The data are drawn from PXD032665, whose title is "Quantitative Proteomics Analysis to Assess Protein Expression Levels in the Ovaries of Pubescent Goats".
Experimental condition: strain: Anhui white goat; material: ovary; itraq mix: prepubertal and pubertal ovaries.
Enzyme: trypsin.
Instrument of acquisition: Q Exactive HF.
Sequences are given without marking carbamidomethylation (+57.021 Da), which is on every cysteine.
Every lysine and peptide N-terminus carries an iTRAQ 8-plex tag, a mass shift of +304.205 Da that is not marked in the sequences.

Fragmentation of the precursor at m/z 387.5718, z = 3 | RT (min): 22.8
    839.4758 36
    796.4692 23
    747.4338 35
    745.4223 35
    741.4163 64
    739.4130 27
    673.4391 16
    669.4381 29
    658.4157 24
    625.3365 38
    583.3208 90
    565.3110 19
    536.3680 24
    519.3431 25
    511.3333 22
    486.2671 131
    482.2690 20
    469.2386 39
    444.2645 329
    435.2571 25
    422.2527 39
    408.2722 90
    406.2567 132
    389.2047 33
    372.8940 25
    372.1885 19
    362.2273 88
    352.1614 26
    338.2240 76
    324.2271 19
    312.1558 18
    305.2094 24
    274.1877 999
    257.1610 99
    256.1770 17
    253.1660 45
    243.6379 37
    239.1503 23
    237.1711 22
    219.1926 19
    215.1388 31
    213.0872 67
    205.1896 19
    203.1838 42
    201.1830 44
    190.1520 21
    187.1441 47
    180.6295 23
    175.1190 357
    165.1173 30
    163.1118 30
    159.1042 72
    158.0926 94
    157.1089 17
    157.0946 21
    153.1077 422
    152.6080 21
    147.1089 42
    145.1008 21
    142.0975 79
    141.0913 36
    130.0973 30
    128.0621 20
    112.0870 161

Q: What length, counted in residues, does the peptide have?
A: Its length is 7 residues.

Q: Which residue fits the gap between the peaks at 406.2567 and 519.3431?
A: The residue matching the gap of 113.0864 is leucine or isoleucine (L/I), residue mass 113.0841.

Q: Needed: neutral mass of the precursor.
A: 1159.694 Da, from (m/z − 1.00728) × 3.

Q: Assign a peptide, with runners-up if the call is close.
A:
  TIRPDVR, 90%

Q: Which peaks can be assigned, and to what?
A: 274.1877 (y(2)); 175.1190 (y(1)); 444.2645 (b(5)(2+)); 112.0870 (R-NH3 immonium); 406.2567 (b(1)); 486.2671 (y(4)); 257.1610 (y(2)-NH3); 158.0926 (y(1)-NH3); 338.2240 (b(3)(2+)); 213.0872 (int. PD); 469.2386 (y(4)-NH3); 625.3365 (y(5)-NH3); 243.6379 (y(4)(2+)); 519.3431 (b(2)); 435.2571 (b(5)-H2O(2+)); 305.2094 (whole tag); 658.4157 (b(3)-NH3); 482.2690 (int. IRPD); 372.1885 (y(3)-NH3); 312.1558 (int. PDV); 256.1770 (y(2)-H2O); 157.1089 (y(1)-H2O)

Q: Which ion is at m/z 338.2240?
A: The peak at m/z 338.2240 is assigned to b(3)(2+), which represents the first 3 residues (TIR), charge 2+.

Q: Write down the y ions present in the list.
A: y1, y2 and y4.

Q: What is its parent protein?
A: Fibronectin (FN1, A0A8C2PDG4), residues 1990 to 1996.

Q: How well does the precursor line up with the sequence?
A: Computed m/z 387.5733, giving -3.8 ppm error.